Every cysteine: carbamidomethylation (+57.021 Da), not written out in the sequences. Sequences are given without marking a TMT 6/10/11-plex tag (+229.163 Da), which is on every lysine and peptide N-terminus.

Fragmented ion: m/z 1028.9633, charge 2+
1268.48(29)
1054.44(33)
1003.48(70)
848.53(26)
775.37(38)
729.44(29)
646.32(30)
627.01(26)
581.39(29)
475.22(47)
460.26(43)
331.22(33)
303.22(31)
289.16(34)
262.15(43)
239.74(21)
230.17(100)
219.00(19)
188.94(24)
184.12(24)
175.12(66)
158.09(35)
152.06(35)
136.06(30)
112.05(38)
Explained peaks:
  175.12 y1 +R
  289.16 y2 +N
  475.22 y4 +GE
  1054.44 y9
  331.22 b1 +T
  460.26 b2 +E
  646.32 b4 +EG
  775.37 b5 +E
  1003.48 b7 +ID
  158.09 y1-NH3
  303.22 a1
  230.17 cleaved tag
Call: TEEGEIDYSAEEGENR
Reliability: 99%
Next best: none close
PTMs: only the fixed ones
Elemental formula: C81[13C]4H130N21[15N]O37
Monoisotopic mass: 2055.9072 Da
Intensity explained: 60%
Protein match: Heterogeneous nuclear ribonucleoprotein L-like (HNRNPLL, Q8WVV9)
Position in protein: 27-42
Species: Homo sapiens

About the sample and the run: The sample is from Homo sapiens. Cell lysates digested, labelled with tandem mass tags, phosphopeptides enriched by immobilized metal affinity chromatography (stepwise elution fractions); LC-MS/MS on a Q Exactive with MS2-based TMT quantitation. The sample: strain: MIA PaCa-2; material: cells. The digesting enzyme was trypsin. Mass spectrometer: Q Exactive.